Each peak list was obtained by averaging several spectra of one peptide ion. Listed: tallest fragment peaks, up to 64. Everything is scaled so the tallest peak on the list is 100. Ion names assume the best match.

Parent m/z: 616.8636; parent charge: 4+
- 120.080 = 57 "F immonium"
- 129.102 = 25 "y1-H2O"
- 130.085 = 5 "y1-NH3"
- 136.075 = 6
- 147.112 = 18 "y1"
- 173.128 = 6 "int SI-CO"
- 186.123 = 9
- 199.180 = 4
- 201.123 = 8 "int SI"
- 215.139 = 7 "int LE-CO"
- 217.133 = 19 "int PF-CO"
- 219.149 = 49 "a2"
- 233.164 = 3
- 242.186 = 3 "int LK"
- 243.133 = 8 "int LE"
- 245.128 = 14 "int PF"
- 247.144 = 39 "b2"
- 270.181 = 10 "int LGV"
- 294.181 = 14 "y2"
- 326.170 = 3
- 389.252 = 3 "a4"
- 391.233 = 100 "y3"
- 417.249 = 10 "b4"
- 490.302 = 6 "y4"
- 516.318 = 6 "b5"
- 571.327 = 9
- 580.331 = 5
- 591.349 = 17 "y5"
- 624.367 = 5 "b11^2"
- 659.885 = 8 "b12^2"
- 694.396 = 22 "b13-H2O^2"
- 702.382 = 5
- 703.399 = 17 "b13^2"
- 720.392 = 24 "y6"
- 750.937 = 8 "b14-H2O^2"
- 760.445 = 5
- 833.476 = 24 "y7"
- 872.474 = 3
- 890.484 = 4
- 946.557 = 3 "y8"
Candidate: VFLGVLKPQHQASIILETVPFK
Chance of being right: 0.99
Modified residues: none; Species: Homo sapiens; Stretches of unproven order: V1-F2, L3-G4, L6-Q11

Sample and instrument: Source organism: Homo sapiens. Acquired with HCD fragmentation.